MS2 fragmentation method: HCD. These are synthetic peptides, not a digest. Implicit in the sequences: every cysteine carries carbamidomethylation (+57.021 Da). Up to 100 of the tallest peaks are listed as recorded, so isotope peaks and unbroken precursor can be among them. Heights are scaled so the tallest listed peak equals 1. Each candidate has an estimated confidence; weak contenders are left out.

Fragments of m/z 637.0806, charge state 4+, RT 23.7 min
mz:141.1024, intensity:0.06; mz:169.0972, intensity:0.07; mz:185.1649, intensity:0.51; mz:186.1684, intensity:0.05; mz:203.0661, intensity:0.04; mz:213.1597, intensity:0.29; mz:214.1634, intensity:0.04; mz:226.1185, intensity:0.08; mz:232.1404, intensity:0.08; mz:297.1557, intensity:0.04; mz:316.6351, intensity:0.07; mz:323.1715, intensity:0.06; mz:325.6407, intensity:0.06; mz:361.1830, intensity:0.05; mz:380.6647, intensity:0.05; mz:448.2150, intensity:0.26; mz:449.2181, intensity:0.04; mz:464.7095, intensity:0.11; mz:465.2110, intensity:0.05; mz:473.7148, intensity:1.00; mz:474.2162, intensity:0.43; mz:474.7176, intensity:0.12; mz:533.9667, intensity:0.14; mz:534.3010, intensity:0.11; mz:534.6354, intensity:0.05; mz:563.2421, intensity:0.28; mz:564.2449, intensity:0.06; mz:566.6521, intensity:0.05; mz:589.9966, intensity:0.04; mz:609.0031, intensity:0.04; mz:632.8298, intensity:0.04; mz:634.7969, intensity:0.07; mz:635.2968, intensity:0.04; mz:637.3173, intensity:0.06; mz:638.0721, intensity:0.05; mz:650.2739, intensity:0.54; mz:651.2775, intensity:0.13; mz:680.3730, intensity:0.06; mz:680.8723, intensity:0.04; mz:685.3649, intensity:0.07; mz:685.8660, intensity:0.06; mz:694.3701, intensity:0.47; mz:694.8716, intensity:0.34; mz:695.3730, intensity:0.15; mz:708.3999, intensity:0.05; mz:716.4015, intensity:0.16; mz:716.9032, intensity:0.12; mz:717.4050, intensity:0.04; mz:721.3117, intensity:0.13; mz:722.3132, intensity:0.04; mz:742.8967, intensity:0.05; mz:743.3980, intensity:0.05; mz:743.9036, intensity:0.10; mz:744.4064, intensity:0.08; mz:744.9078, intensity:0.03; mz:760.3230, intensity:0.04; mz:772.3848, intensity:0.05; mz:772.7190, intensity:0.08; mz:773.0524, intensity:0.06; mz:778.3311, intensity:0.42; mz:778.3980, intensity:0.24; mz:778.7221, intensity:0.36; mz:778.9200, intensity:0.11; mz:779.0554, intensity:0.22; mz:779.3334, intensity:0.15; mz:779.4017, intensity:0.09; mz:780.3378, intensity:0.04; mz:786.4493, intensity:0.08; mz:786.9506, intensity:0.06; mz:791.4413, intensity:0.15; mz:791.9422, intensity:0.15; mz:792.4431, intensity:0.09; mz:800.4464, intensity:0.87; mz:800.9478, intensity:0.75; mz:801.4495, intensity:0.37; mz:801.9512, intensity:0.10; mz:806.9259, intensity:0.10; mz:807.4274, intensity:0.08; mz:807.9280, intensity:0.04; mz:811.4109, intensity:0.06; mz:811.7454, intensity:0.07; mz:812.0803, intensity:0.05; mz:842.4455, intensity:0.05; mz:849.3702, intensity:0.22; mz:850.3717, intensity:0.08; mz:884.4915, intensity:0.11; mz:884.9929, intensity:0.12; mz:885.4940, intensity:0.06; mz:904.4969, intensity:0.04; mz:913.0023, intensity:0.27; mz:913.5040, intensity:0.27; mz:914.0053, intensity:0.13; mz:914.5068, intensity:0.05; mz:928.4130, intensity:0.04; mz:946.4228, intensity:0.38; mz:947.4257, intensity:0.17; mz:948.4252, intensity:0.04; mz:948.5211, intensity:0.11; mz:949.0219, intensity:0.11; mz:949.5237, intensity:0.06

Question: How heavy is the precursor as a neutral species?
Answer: Applying (m/z − 1.00728) × 4 yields 2544.293 Da.

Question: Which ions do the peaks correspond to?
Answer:
| m/z | ion |
|---|---|
| 232.14 | y2 +GR |
| 361.18 | y3 +E |
| 448.22 | y4 +S |
| 563.24 | y5 +D |
| 650.27 | y6 +S |
| 325.64 | y6++ |
| 721.31 | y7 +A |
| 778.33 | y8 +G |
| 849.37 | y9 +A |
| 946.42 | y10 +P |
| 473.71 | y10++ |
| 634.80 | y14++ |
| 811.41 | y25+++ |
| 213.16 | b2 +IV |
| 716.40 | b14++ |
| 800.45 | b16++ +PA |
| 533.97 | b16+++ |
| 884.49 | b18++ +PA |
| 590.00 | b18+++ |
| 913.00 | b19++ +G |
| 609.00 | b19+++ |
| 948.52 | b20++ +A |
| 316.64 | y6-H2O++ |
| 760.32 | y8-H2O |
| 380.66 | y8-H2O++ |
| 928.41 | y10-H2O |
| 464.71 | y10-H2O++ |
| 791.44 | b16-H2O++ |
| 904.50 | b19-NH3++ |
| 185.16 | a2 |
| 632.83 | parent-NH3++++ |
| 141.10 | int. PA-CO |
| 169.10 | int. PA |
| 203.07 | int. SD |
| 226.12 | int. GPA |
| 297.16 | int. APAG |
| 323.17 | int. PGPA |
| 186.17 | a2 isotope |
| 214.16 | b2 isotope |
| 449.22 | y4 isotope |
| 465.21 | y10-H2O++ isotope |
| 474.22 | y10++ isotope |
| 474.72 | y10++ 2nd isotope |
| 534.30 | b16+++ isotope |
| 534.64 | b16+++ 2nd isotope |
| 564.24 | y5 isotope |
| 635.30 | y14++ isotope |
| 651.28 | y6 isotope |
| 716.90 | b14++ isotope |
| 717.41 | b14++ 2nd isotope |
| 722.31 | y7 isotope |
| 791.94 | b16-H2O++ isotope |
| 792.44 | b16-H2O++ 2nd isotope |
| 800.95 | b16++ isotope |
| 801.45 | b16++ 2nd isotope |
| 801.95 | b16++ 3rd isotope |
| 811.75 | y25+++ isotope |
| 812.08 | y25+++ 2nd isotope |
| 850.37 | y9 isotope |
| 884.99 | b18++ isotope |
| 885.49 | b18++ 2nd isotope |
| 913.50 | b19++ isotope |
| 914.01 | b19++ 2nd isotope |
| 914.51 | b19++ 3rd isotope |
| 947.43 | y10 isotope |
| 948.43 | y10 2nd isotope |
| 949.02 | b20++ isotope |
| 949.52 | b20++ 2nd isotope |

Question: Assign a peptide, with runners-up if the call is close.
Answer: IVSSIVHQKTPSPGPAPAGASDSEGR, probability 99%

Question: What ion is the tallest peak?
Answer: m/z 473.7148 corresponds to y10++, i.e. the last 10 residues (PAGASDSEGR), charge 2+.